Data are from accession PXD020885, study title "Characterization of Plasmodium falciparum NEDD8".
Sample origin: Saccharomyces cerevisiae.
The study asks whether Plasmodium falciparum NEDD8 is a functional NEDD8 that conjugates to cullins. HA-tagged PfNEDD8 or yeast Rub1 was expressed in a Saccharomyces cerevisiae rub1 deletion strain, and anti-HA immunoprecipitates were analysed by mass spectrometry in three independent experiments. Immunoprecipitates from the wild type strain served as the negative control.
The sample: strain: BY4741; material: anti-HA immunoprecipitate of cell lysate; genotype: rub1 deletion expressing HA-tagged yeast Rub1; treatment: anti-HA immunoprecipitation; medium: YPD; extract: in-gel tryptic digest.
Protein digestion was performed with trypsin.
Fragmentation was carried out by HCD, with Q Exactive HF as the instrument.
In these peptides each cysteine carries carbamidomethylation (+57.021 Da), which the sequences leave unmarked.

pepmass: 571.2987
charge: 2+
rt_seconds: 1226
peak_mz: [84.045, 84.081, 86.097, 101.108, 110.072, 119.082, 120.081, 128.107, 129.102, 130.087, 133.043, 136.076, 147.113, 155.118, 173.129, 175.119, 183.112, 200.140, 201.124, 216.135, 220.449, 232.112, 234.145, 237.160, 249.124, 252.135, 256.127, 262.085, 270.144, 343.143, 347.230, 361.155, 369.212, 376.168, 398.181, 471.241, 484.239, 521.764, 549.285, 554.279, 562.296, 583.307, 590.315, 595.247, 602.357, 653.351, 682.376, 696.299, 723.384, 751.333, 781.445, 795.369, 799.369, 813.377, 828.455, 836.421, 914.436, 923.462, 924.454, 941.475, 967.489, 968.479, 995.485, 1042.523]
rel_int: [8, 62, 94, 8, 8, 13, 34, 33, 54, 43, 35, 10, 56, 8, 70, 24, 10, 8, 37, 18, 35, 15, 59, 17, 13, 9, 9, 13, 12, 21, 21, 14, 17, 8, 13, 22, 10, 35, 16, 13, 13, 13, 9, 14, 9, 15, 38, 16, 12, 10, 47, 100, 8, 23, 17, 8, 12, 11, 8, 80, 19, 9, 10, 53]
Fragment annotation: 147.113 is y1 +K | 234.145 is y2 +S | 347.230 is y3 +I | 484.239 is y4 +D[Cation:Na] | 583.307 is y5 +V | 682.376 is y6 +V | 781.445 is y7 +V | 941.475 is y8 +C | 471.241 is y8++ | 1042.523 is y9 +T | 521.764 is y9++ | 201.124 is b2 +VT | 361.155 is b3 +C | 795.369 is b7 | 995.485 is b9 +IS | 129.102 is y1-H2O | 130.087 is y1-NH3 | 216.135 is y2-H2O | 923.462 is y8-H2O | 924.454 is y8-NH3 | 183.112 is b2-H2O | 343.143 is b3-H2O | 173.129 is a2 | 967.489 is a9 | 562.296 is p-H2O++ | 262.085 is internal TC | 84.081 is imm. K-NH3 | 86.097 is imm. L/I | 101.108 is imm. K | 133.043 is imm. C(cam)
Top candidate: VTCVVVDISK, carrying a sodium ion in place of a proton (+21.982 Da) at an undetermined site
ID confidence: 0.90
Neutral mass: 1140.583 Da